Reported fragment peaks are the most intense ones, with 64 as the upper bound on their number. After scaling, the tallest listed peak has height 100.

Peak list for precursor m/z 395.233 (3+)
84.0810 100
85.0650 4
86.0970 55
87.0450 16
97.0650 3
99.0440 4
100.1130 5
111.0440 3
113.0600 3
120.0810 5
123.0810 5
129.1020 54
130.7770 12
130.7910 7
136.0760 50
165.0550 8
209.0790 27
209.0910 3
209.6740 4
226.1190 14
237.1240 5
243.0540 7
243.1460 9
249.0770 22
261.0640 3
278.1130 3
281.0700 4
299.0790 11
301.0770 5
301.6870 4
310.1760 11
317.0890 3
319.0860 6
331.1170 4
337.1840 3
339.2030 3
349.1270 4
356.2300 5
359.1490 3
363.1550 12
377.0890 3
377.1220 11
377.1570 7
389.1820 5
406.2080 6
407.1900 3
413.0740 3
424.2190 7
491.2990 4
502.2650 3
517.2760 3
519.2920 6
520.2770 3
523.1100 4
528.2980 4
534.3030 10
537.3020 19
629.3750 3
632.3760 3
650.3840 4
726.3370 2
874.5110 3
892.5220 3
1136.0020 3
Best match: KYNKILNKY
Confidence: 0.99
Other possibilities: none
Molecular formula: C56H90N14O14; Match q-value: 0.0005; Protein: Dedicator of cytokinesis protein 2 (DOCK2, Q92608); Position in protein: 1051-1059; Measured neutral mass: 1182.677 Da; Order not fixed by the main ion series: K8-Y9
Explained peaks:
- 310.1760: y2
- 424.2190: y3
- 537.3020: y4
- 650.3840: y5
- 892.5220: y7
- 528.2980: y8^2
- 406.2080: b3
- 534.3030: b4
- 874.5110: b7
- 407.1900: y3-NH3
- 519.2920: y4-H2O
- 520.2770: y4-NH3
- 389.1820: b3-NH3
- 517.2760: b4-NH3
- 629.3750: b5-H2O
- 356.2300: int. NKI
- 84.0810: imm. K-NH3
- 86.0970: imm. L/I
- 136.0760: imm. Y

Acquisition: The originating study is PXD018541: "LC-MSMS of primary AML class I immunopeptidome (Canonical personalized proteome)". Organism: Homo sapiens. The sample: material: leukemic blasts; clinical group: acute myeloid leukemia; extract: MHC class I peptides. These peptides were analyzed without prior protease digestion. For these measurements the instrument was Q Exactive HF.